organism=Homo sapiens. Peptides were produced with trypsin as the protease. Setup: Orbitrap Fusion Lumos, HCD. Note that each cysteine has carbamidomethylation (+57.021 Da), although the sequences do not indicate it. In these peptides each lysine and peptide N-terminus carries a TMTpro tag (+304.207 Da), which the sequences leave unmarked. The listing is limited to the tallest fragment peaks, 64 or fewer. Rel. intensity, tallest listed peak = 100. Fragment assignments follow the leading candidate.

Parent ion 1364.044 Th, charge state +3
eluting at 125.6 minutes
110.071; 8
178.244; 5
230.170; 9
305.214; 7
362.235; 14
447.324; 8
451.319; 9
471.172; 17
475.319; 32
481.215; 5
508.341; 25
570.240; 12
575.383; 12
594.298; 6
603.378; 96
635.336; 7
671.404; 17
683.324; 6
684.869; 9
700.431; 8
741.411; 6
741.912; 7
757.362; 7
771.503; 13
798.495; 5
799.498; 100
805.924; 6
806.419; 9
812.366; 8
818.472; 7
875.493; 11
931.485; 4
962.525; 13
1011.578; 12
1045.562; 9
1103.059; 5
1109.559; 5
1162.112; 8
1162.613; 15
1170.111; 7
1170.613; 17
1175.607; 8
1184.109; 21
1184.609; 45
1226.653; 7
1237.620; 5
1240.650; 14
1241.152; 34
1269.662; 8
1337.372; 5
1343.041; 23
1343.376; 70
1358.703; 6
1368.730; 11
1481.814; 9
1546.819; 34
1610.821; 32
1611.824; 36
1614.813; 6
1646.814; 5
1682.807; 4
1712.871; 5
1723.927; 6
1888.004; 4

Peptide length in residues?
Its length is 31 residues.

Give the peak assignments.
110.071 H immonium, 305.214 intact tag, 362.235 b1, 447.324 a2, 451.319 y1, 471.172 PDEE internal, 475.319 b2, 508.341 y2, 570.240 PDEEV internal, 575.383 a3, 603.378 b3, 671.404 y3, 683.324 PDEEVI internal, 700.431 b4, 771.503 a5, 799.498 b5, 818.472 y4, 875.493 y5, 962.525 y6, 1011.578 b7, 1045.562 y7-CH4SO, 1109.559 y7, 1175.607 b19-NH3++, 1184.109 b19++, 1184.609 b19++ 13C, 1237.620 y8, 1240.650 b20++, 1241.152 b20++ 13C, 1269.662 b9, 1368.730 b10, 1481.814 b11, 1546.819 y11-CH4SO, 1610.821 y11, 1611.824 y11 13C, 1723.927 b13

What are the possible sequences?
GLQPVPDEEVIELYGGTQHIPLYQM[Oxidation]SGFYGK
Confidence: 99%

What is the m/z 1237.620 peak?
The ion at m/z 1237.620 is y8, corresponding to the last 8 residues (QMSGFYGK), charge 1+.